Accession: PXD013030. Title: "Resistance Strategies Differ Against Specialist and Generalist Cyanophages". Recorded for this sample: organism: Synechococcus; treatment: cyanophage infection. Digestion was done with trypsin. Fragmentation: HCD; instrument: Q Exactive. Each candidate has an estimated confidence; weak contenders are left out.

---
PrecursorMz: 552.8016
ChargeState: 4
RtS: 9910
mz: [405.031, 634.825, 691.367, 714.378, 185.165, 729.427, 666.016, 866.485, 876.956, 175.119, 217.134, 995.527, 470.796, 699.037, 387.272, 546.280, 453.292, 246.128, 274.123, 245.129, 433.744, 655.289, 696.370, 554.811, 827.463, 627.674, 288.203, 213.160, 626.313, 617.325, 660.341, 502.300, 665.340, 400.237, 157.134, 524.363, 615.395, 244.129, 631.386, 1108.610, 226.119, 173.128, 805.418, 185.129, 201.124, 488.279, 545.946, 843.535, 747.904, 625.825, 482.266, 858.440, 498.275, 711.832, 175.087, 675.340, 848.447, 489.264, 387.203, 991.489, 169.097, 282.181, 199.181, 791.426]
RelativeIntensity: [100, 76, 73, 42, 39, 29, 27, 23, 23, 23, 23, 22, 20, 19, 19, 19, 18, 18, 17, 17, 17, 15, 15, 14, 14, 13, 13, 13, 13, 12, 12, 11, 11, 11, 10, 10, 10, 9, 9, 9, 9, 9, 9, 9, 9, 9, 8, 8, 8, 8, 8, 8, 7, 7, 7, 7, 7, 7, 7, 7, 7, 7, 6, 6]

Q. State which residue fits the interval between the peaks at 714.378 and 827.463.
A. The gap amounts to 113.085; the matching residue is leucine or isoleucine (L/I) at residue mass 113.084.

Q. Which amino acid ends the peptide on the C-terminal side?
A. Arginine (R).

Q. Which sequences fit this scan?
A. LVDKGNSIIC(cam)IEHNLDVIR (0.99)

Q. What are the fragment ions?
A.
173.128,SI-CO internal
175.119,y1
185.165,a2
201.124,SI internal
213.160,b2
244.129,DK internal
246.128,IC(cam)-CO internal
274.123,IC(cam) internal
288.203,y2
387.272,y3
433.744,y7++
489.264,y8-H2O++
502.300,y4
554.811,y9++
625.825,y10-H2O++
626.313,y10-NH3++
627.674,y16+++
634.825,y10++
666.016,y17+++
691.367,y11++
696.370,b7-H2O
699.037,y18+++
714.378,b7
729.427,y6
747.904,y12++
791.426,y13++
827.463,b8
848.447,y14++
866.485,y7
876.956,y15++
995.527,y8
1108.610,y9